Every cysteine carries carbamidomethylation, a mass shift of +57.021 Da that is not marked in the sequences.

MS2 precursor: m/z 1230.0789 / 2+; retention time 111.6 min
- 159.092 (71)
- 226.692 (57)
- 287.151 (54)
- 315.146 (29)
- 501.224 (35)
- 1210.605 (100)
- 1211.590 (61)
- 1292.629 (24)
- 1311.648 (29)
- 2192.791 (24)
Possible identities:
1. QWWFGGGTDLTPAYIFEEDVK 0.60
2. none of these 0.40
Measured neutral mass: 2458.143 Da
Fragment ions: imm W 159.092, a2 287.151, b2 315.146, b3 501.224, y10 1210.605, y11 1311.648

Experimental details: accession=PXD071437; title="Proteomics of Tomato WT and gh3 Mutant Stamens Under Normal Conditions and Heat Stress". Source organism: Solanum lycopersicum. Conditions of this sample: strain: Micro-Tom; material: stamens from 10 mm floral buds. Protease: trypsin. Measured on Q Exactive.